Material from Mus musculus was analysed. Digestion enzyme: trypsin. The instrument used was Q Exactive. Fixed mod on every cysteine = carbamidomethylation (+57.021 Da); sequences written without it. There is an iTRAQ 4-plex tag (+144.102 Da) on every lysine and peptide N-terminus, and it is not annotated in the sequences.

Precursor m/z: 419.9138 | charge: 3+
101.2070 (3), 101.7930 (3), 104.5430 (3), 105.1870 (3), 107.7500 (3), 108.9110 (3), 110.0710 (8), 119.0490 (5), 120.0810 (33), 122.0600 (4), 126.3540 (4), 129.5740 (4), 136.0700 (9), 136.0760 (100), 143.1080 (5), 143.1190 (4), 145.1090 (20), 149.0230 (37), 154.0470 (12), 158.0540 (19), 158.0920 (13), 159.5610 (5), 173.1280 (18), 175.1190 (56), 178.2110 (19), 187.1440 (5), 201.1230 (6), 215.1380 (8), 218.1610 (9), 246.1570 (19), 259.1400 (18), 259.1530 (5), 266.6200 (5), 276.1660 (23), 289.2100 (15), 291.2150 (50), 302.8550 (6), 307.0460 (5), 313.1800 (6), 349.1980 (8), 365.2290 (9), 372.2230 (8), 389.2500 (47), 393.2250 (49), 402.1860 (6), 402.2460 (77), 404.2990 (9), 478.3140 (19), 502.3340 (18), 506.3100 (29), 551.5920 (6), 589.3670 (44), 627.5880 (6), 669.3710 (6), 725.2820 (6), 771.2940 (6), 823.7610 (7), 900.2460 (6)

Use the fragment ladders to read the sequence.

At charge 3+, a precursor m/z of 419.9138 gives a neutral mass of 1256.720 Da.

From the C-terminus, the y series, with water plus one proton (19.018) as its origin:
y1 175.1190: +156.1012 = R
y2 276.1660: +101.0470 = T
y3 389.2500: +113.0840 = L/I
y4 502.3340: +113.0840 = L/I
y5 589.3670: +87.0330 = S
Delta (MH+ - last y): 668.36 = a stretch of undetermined residues

In the b series, reading runs from the N-terminus and begins at a proton (1.007):
b1 246.1570: +245.1497 = T with the terminal +144.10
b2 393.2250: +147.0680 = F
b3 506.3100: +113.0850 = L/I
b4 669.3710: +163.0610 = Y

The sequence assigned to this spectrum is TFIYSLLTR, and its computed mass is 1256.725 Da. Note that the steps do not separate L from I.

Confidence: very high
Marked peaks: y1 at 175.12, y2 at 276.17, y3 at 389.25, y4 at 502.33, y5 at 589.37, b1 at 246.16, b2 at 393.23, b3 at 506.31, b4 at 669.37, y1-NH3 at 158.09, y2-NH3 at 259.14, y3-NH3 at 372.22, a1 at 218.16, a2 at 365.23, a3 at 478.31, int. SL-CO at 173.13, int. LT-CO at 187.14, int. SL at 201.12, int. LT at 215.14, Imm-F at 120.08, Imm-Y at 136.08, whole tag at 145.11